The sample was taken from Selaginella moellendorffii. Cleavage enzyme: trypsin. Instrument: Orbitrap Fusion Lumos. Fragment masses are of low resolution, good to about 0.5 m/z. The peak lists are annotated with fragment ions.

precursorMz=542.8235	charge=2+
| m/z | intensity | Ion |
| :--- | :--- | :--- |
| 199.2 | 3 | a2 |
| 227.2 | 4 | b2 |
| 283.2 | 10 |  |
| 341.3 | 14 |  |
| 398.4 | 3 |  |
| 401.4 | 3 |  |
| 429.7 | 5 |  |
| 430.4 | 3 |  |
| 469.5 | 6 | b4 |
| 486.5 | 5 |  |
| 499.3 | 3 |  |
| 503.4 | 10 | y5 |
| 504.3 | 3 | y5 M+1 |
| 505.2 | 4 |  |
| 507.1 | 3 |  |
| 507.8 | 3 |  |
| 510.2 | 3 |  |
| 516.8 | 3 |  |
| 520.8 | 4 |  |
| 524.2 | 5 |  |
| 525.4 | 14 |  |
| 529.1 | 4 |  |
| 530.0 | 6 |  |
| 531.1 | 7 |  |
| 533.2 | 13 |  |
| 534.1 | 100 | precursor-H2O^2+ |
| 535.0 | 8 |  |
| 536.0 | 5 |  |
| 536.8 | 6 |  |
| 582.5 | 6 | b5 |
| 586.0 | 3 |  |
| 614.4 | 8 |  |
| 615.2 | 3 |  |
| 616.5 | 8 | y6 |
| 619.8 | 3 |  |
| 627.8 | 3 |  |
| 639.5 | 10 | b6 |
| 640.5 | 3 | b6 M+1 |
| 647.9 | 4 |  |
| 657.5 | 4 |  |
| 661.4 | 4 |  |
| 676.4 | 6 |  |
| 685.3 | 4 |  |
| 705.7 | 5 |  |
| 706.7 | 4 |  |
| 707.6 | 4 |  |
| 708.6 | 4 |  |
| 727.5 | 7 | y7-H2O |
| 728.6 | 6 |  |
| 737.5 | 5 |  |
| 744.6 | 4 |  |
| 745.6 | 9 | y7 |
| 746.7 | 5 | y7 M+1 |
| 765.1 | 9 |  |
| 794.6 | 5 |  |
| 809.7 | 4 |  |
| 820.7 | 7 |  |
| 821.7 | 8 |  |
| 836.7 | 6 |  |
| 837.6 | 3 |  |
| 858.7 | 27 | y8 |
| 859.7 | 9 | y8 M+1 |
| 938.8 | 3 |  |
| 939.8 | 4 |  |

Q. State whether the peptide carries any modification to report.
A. No, none to report.

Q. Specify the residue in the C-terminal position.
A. Lysine, symbol K.

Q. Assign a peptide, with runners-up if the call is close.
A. ILLELGNANK, 0.99